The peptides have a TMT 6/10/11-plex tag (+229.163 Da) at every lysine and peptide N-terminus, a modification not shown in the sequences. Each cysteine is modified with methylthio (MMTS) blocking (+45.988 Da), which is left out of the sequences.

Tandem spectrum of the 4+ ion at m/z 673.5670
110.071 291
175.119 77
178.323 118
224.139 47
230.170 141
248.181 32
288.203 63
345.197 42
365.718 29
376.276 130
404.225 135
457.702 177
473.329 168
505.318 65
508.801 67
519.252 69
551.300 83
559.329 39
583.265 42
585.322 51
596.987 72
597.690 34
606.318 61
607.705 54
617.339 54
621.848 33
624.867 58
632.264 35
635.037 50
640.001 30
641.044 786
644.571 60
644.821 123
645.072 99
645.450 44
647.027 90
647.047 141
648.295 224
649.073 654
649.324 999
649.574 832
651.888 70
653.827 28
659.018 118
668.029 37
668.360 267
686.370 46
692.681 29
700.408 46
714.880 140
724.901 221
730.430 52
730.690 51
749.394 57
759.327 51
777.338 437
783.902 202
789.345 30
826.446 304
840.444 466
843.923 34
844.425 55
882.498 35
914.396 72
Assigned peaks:
ion	m/z
y(1)	175.119
y(3)	404.225
y(4)	519.252
y(5)	648.295
y(6)	777.338
y(7)	914.396
y(7)²⁺	457.702
y(10)²⁺	632.264
b(1)	345.197
b(3)	559.329
b(7)²⁺	508.801
b(9)²⁺	621.848
b(10)²⁺	686.370
b(11)²⁺	714.880
y(6)-H2O	759.327
imm H	110.071
intact tag	230.170
Interpretation: DLTLSTRPEEGCSLHEEDTQR (prob. 0.99)
Molecular formula: C106[13C]4H180N31[15N]O42S2
Share of listed intensity explained: 22%
Cleavages seen: 12 of 20
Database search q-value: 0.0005
Measured neutral mass: 2690.239 Da
Order not fixed by the main ion series: L2-T3, L4-R7, P8-E9, C12-L14, T19-Q20

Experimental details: The analysed material came from Mus musculus. Recorded for this sample: strain: C57BL/6J; material: quadriceps muscle; extract: TiO2 phosphopeptide enrichment (acetyl-lysine flow-through); sex: male; mixed groups: young, aged, aged + Corylin, pooled reference. Proteins were proteolysed with trypsin. The data come from Orbitrap Fusion Lumos.